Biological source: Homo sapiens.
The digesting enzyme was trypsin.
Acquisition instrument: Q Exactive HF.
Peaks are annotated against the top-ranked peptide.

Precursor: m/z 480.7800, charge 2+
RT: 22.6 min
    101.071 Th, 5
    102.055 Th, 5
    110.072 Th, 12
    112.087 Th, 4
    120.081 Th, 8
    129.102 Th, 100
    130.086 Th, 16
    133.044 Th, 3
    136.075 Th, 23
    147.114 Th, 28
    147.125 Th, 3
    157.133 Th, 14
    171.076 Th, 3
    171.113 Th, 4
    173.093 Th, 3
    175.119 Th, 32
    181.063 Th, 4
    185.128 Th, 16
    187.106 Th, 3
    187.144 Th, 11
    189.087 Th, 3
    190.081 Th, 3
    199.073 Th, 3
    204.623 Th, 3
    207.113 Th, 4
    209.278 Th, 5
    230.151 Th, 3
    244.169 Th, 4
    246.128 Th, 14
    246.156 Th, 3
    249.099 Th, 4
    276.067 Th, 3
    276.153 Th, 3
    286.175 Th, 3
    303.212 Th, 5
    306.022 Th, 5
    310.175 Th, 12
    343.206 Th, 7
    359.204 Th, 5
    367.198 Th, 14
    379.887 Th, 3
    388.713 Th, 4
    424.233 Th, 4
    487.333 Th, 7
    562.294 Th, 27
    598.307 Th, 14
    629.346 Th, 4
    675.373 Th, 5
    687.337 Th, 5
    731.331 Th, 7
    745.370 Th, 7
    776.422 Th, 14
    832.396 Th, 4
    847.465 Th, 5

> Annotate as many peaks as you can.
147.114 (y1 +K); 303.212 (y2 +R); 562.294 (y5 +GSD); 675.373 (y6 +I); 776.422 (y7 +T); 388.713 (y7++); 847.465 (y8 +A); 424.233 (y8++); 185.128 (b2 +IA); 286.175 (b3 +T); 129.102 (y1-H2O); 130.086 (y1-NH3); 157.133 (a2); 112.087 (imm. R-NH3)

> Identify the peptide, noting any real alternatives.
IATIGSDRK (0.90)